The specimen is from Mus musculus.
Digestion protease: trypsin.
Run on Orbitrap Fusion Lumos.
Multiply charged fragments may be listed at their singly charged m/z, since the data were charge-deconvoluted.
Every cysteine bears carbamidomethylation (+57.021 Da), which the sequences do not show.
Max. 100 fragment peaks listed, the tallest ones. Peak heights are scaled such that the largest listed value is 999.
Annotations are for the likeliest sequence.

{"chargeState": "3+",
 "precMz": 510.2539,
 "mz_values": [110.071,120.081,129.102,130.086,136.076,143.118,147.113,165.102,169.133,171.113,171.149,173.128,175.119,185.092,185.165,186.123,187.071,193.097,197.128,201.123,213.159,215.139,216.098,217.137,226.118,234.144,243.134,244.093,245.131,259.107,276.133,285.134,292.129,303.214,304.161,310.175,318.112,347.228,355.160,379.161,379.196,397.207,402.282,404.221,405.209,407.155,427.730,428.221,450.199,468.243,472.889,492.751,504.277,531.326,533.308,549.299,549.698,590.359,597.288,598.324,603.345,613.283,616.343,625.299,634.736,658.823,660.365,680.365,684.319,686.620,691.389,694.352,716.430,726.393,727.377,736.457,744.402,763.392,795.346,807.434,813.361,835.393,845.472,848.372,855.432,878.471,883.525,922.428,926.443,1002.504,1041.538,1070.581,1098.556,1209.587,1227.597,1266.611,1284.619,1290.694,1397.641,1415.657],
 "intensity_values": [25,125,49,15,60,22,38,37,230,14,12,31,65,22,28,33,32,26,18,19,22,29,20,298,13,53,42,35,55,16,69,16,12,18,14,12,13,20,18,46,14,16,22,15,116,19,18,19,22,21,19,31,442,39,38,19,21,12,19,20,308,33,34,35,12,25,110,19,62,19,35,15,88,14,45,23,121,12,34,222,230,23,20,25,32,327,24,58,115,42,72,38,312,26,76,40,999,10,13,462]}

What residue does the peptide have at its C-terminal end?
The residue is arginine (R).

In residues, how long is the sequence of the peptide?
The peptide has 13 residues.

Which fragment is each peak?
175.119 y1 +R, 303.214 y2 +K, 402.282 y3 +V, 531.326 y4 +E, 660.365 y5 +E, 807.434 y6 +F, 404.221 y6++, 878.471 y7 +A, 1041.538 y8 +Y, 1098.556 y9 +G, 1227.597 y10 +E, 1284.619 y11 +G, 1415.657 y12 +M, 245.131 b2 +LM, 1209.587 y10-H2O, 1266.611 y11-H2O, 1397.641 y12-H2O, 217.137 a2, 187.071 GE internal, 244.093 GEG internal, 292.129 GYA internal, 318.112 MGE internal, 407.155 GEGY internal, 120.081 Imm-F, 136.076 Imm-Y

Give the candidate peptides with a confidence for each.
LMGEGYAFEEVKR, 0.99

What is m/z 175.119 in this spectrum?
The signal at m/z 175.119 corresponds to y1, namely the last residue (R), charge 1+.

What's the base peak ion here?
Peak m/z 1284.619 -> y11: the last 11 residues (GEGYAFEEVKR), charge 1+.